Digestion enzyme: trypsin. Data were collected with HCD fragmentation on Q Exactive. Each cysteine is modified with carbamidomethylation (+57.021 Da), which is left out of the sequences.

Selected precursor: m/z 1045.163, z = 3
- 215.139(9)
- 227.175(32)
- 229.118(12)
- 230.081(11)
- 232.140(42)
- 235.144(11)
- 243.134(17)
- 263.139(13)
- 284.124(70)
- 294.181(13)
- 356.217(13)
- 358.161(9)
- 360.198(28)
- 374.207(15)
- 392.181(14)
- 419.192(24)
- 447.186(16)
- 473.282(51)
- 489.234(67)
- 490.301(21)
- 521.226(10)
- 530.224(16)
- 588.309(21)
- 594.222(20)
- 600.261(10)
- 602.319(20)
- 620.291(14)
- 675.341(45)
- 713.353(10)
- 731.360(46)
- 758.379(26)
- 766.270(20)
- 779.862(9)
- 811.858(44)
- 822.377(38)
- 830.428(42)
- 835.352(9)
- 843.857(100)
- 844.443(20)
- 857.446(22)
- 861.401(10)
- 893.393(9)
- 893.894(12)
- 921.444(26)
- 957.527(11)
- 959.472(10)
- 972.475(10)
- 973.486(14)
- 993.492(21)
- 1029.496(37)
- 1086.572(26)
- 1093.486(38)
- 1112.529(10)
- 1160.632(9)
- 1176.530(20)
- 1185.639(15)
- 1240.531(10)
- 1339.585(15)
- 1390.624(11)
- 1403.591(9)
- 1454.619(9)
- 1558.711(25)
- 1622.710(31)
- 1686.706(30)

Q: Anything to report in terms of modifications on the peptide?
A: Yes, oxidation on M17 and oxidation on M21.

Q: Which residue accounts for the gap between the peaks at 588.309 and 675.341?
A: The gap comes to 87.032. The residue that fits is serine (S), residue mass 87.032.

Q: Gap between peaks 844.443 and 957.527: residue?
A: Difference 113.084, in line with leucine or isoleucine (L/I) (residue mass 113.084).

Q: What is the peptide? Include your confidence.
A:
#1 ILEPIYDLEVYVPADYM(+15.99)GDVM(+15.99)SDLQGR - firm

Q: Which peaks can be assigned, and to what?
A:
m/z 227.175: b(2)
m/z 232.140: y(2)
m/z 284.124: int(PAD)
m/z 356.217: b(3)
m/z 358.161: int(DLE)
m/z 360.198: y(3)
m/z 374.207: int(PIY)
m/z 392.181: int(IYD)
m/z 447.186: int(PADY)
m/z 473.282: y(4)
m/z 489.234: int(PIYD)
m/z 521.226: int(YDLE)
m/z 588.309: y(5)
m/z 594.222: int(PADYM(+15.99))
m/z 602.319: int(PIYDL)
m/z 675.341: y(6)
m/z 731.360: int(PIYDLE)
m/z 758.379: y(7)-CH4SO
m/z 811.858: y(15)-CH4SO^2
m/z 822.377: y(7)
m/z 835.352: y(15)-NH3^2
m/z 843.857: y(15)^2
m/z 844.443: b(7)
m/z 857.446: y(8)-CH4SO
m/z 893.393: y(16)^2
m/z 893.894: y(16)^2 iso1
m/z 921.444: y(8)
m/z 957.527: b(8)
m/z 972.475: y(9)-CH4SO
m/z 1029.496: y(10)-CH4SO
m/z 1086.572: b(9)
m/z 1093.486: y(10)
m/z 1176.530: y(11)-CH4SO
m/z 1185.639: b(10)
m/z 1240.531: y(11)
m/z 1339.585: y(12)-CH4SO
m/z 1403.591: y(12)
m/z 1454.619: y(13)-CH4SO
m/z 1622.710: y(15)-CH4SO
m/z 1686.706: y(15)

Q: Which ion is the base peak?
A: You are looking at y(15)^2 at m/z 843.857, which corresponds to the last 15 residues (PADYMGDVMSDLQGR), charge 2+.

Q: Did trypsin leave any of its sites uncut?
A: Zero.

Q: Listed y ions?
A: y2, y3, y4, y5, y6, y7, y8, y10, y11, y12, y15 and y16.